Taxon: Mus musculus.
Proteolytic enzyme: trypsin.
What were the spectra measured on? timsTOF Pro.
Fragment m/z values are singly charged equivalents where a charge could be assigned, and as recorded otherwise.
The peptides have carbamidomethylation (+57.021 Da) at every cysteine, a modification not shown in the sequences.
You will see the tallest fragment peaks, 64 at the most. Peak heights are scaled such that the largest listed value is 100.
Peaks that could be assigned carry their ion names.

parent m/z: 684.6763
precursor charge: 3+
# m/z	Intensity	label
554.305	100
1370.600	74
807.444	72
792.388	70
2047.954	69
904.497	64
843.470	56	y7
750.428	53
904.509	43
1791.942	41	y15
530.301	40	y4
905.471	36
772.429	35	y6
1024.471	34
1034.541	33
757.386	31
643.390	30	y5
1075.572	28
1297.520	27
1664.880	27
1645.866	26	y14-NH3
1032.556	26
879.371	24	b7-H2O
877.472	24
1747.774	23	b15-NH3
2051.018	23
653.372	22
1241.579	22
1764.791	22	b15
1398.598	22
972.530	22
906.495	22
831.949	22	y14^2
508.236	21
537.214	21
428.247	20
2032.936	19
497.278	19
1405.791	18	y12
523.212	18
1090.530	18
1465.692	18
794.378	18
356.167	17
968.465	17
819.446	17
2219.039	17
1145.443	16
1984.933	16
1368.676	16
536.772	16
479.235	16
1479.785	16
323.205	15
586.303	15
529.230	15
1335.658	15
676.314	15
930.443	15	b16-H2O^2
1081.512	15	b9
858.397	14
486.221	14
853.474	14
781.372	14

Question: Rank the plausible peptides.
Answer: EMEQELHLAQAEIQNLR
P(correct): 99%

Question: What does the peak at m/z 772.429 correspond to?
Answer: m/z 772.429 is labelled y6, which refers to the last 6 residues (EIQNLR), charge 1+.

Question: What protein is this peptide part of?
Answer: Coiled-coil domain-containing protein 136 (Ccdc136, Q3TVA9), residues 136 to 152.

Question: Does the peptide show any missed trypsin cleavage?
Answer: No missed cleavages.

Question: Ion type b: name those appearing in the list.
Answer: b9 and b15.